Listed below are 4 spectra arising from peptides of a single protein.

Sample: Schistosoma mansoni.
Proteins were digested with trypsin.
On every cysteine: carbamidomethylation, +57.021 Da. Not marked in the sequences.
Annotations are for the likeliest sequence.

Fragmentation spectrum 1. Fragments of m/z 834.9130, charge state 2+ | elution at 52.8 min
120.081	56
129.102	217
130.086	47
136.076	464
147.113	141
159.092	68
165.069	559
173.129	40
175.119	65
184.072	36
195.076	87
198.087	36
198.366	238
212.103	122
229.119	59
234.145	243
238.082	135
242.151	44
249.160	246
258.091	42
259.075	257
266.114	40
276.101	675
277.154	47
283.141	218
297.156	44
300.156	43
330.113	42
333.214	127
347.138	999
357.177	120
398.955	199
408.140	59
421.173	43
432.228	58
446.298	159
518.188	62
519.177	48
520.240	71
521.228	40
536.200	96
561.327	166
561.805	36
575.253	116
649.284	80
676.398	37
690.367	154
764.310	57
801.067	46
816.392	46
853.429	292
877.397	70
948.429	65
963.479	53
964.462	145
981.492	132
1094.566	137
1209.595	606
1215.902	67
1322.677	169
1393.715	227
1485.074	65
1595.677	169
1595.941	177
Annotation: y1 +K = 147.113, y2 +S = 234.145, y3 +V = 333.214, y4 +I = 446.298, y5 +D = 561.327, y6 +E = 690.367, y7 +Y = 853.429, y8 +Q = 981.492, y9 +I = 1094.566, y10 +D = 1209.595, y11 +I = 1322.677, y12 +A = 1393.715, b2 +M[Oxidation]Q = 276.101, b3 +A = 347.138, b5 +ID = 575.253, b7 +IQ = 816.392, y1-H2O = 129.102, y1-NH3 = 130.086, y8-H2O = 963.479, y8-NH3 = 964.462, b2-CH4SO = 212.103, b2-H2O = 258.091, b2-NH3 = 259.075, b3-CH4SO = 283.141, b3-NH3 = 330.113, internal ID = 229.119, internal IQ = 242.151, internal AID = 300.156, internal DIQ = 357.177, internal YED = 408.140, internal QYE = 421.173, internal DIQY = 520.240, internal YEDI = 521.228, internal QYED = 536.200, immonium Y = 136.076
Likeliest peptide: M[Oxidation]QAIDIQYEDIVSK [0.99]

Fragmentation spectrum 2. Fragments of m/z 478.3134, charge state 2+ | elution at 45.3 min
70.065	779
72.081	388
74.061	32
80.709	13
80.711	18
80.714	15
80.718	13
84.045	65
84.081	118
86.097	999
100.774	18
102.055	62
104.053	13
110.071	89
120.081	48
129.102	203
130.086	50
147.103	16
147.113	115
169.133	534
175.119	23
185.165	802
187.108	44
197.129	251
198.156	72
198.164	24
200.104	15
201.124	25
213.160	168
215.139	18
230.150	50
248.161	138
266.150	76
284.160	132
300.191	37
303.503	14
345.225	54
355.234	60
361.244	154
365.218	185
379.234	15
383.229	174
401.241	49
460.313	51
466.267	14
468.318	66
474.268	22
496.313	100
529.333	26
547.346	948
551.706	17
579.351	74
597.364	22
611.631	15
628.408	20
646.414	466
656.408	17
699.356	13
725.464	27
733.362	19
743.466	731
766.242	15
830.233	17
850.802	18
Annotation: y1 +K = 147.113, y2 +T = 248.161, y3 +L = 361.244, y4 +V = 460.313, y5 +S = 547.346, y6 +V = 646.414, y7 +P = 743.466, b2 +LV = 213.160, b5 +PVS = 496.313, y1-H2O = 129.102, y1-NH3 = 130.086, y2-H2O = 230.150, y5-H2O = 529.333, y6-H2O = 628.408, a2 = 185.165, a5 = 468.318, internal VP-CO = 169.133, internal VS = 187.108, internal VP = 197.129, internal LT = 215.139, internal PVS-H2O = 266.150, internal PVS = 284.160, internal SVL = 300.191, internal VPVS = 383.229, internal SVLT = 401.241, internal PVSVLT = 597.364, immonium P = 70.065, immonium V = 72.081, immonium T = 74.061, immonium K-NH3 = 84.081, immonium L/I = 86.097
Likeliest peptide: LVPVSVLTK [0.99]

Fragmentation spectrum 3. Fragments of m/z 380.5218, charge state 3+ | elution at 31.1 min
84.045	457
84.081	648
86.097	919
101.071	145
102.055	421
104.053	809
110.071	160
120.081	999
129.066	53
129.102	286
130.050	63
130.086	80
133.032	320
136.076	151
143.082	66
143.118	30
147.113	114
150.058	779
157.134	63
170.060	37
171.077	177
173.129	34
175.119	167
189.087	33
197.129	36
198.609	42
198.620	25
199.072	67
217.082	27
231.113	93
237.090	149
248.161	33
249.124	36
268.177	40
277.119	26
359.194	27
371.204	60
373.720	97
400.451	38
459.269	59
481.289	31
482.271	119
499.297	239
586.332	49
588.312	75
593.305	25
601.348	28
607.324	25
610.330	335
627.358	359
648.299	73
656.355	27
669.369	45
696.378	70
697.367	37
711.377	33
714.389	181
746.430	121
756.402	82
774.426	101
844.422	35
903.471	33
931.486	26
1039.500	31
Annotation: y1 +M = 150.058, y2 +S = 237.090, b4 = 499.297, b5 +Q = 627.358, b6 +F = 774.426, b7 +E = 903.471, b2-NH3 = 268.177, b4-H2O = 481.289, b4-NH3 = 482.271, b5-NH3 = 610.330, a6 = 746.430, internal ES-CO = 189.087, internal ES-H2O = 199.072, internal ES = 217.082, internal FE-CO = 249.124, internal FE = 277.119, internal RVD = 371.204, immonium E-H2O = 84.045, immonium K-NH3 = 84.081, immonium Q = 101.071, immonium E = 102.055, immonium M = 104.053, immonium F = 120.081
Likeliest peptide: KRVDQFESM [0.99]

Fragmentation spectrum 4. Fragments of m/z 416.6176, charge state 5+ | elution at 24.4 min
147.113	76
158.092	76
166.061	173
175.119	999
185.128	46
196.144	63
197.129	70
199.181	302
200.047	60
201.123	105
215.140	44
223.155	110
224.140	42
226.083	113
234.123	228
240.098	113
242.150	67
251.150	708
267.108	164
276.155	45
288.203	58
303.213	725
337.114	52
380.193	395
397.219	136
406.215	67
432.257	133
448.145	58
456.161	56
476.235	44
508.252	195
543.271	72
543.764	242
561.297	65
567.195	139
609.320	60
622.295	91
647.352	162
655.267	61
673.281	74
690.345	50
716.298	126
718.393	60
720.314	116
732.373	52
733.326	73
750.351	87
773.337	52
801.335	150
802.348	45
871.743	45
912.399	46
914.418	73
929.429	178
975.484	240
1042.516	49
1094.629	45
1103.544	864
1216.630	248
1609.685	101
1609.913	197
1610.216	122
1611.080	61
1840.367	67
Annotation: y1 +R = 175.119, y2 +K = 303.213, y3 +E = 432.257, y4 +E = 561.297, y5 +E = 690.345, y7 +ER = 975.484, y8 +Q = 1103.544, y9 +L = 1216.630, y9³⁺ = 406.215, b2 +IH = 251.150, b3 +E = 380.193, b4 +Q = 508.252, b5 +N = 622.295, b6 +Q = 750.351, y1-NH3 = 158.092, y8-H2O²⁺ = 543.271, y8-NH3²⁺ = 543.764, b6-NH3 = 733.326, a2 = 223.155, internal QL = 242.150, internal HE = 267.108
Likeliest peptide: IHEQNQLLQEREEEKR [0.99]

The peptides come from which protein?
Putative merlin/moesin/ezrin/radixin (G4VND1).

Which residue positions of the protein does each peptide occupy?
LVPVSVLTK (4-12), IHEQNQLLQEREEEKR (416-431), MQAIDIQYEDIVSK (504-517), KRVDQFESM (535-543).

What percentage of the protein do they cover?
Coverage = 48/543 residues = 9%.